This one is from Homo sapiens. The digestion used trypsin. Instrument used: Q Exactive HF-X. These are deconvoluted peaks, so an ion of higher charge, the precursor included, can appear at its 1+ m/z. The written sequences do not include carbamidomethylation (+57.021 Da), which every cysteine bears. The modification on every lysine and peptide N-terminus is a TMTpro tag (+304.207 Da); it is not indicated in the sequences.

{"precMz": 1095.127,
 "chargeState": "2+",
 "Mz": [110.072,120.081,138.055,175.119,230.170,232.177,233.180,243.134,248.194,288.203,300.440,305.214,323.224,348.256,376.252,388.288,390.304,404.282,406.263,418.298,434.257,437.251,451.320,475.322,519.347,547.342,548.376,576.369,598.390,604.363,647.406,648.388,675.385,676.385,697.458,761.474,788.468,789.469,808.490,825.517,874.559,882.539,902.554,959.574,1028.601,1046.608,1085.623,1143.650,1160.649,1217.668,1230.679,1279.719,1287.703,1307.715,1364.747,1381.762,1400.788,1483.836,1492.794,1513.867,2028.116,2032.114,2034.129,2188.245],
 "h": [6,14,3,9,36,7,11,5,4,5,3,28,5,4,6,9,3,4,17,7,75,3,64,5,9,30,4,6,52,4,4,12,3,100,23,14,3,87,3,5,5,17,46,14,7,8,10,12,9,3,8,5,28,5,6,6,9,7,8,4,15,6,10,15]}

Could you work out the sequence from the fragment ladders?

Neutral mass 2188.239 Da (precursor m/z 1095.127, 2+).

The y-ion series, read from the C-terminus, with a start of 19.018 (water plus a proton):
y1 451.320: +432.302 = K(+304.21)
y2 598.390: +147.070 = F
y3 697.458: +99.068 = V
y4 825.517: +128.059 = Q
y5 882.539: +57.022 = G
y? 1143.650: +261.111 = possibly F + N
y? 1230.679: +87.029 = S
y? 1287.703: +57.024 = G
y? 1400.788: +113.085 = L/I
y? 1513.867: +113.079 = L/I
Gap from the last y ion to MH+: 675.38 = an unresolved gap

The b series goes from the N-terminus, and its starting value is a proton (1.007):
b1 434.257: +433.250 = E with the terminal +304.21
b2 547.342: +113.085 = L/I
b3 676.385: +129.043 = E
b4 789.469: +113.084 = L/I
b5 902.554: +113.085 = L/I
b6 959.574: +57.020 = G
b7 1046.608: +87.034 = S
b? 1160.649: +114.041 = tentatively N, or G + G
b? 1307.715: +147.066 = F
b? 1364.747: +57.032 = G
b? 1492.794: +128.047 = Q
From the end of the b ladder to the whole peptide (MH+, less water): 678.44 = an unresolved gap

Putting the steps together: ELELLGS{114.041}FGQVFK. This is not a full sequence. L = Leu or Ile.

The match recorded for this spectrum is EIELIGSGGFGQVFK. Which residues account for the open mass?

Gap 114.041 -> GG (114.043)
Peptide mass: 2188.239 Da (calculated).

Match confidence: near certain, 99%
Explained peaks: 451.320 is y1 | 598.390 is y2 | 697.458 is y3 | 825.517 is y4 | 882.539 is y5 | 1143.650 is y8 | 1230.679 is y9 | 1287.703 is y10 | 1400.788 is y11 | 1513.867 is y12 | 434.257 is b1 | 547.342 is b2 | 676.385 is b3 | 789.469 is b4 | 902.554 is b5 | 959.574 is b6 | 1046.608 is b7 | 1160.649 is b9 | 1307.715 is b10 | 1364.747 is b11 | 1492.794 is b12 | 808.490 is y4-17 | 1028.601 is b7-18 | 1085.623 is b8-18 | 406.263 is a1 | 519.347 is a2 | 648.388 is a3 | 761.474 is a4 | 874.559 is a5 | 1279.719 is a10 | 243.134 is int(IE) | 120.081 is immonium F | 305.214 is cleaved tag